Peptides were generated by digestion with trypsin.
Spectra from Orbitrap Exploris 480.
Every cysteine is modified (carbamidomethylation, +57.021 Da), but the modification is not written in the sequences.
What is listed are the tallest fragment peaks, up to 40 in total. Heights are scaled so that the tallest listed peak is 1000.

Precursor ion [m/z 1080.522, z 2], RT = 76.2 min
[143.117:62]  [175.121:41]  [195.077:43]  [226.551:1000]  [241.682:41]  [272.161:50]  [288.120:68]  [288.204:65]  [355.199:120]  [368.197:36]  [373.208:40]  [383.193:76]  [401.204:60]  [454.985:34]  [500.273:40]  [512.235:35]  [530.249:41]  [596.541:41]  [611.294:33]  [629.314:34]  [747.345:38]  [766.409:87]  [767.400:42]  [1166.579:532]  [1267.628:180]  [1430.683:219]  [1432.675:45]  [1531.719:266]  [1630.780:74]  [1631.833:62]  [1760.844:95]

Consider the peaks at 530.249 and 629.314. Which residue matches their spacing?
The spacing of 99.065 matches valine (V), whose residue mass is 99.068.

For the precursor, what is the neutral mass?
Subtract 1.00728 from the m/z and multiply the result by 2: 2159.029 Da.

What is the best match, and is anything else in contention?
ETGIEVTYTPSTDFTTEIR
Posterior probability: 0.99

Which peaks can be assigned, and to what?
y1 = 175.121, TGI internal = 272.161, b3 = 288.120, y2 = 288.204, a4 = 373.208, b4-H2O = 383.193, b4 = 401.204, y4-H2O = 500.273, b5-H2O = 512.235, b5 = 530.249, b6-H2O = 611.294, b6 = 629.314, y6 = 766.409, y10 = 1166.579, y11 = 1267.628, y12 = 1430.683, y13 = 1531.719, y14 = 1630.780

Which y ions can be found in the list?
y1, y2, y6, y10, y11, y12, y13 and y14.

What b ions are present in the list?
b3, b4, b5 and b6.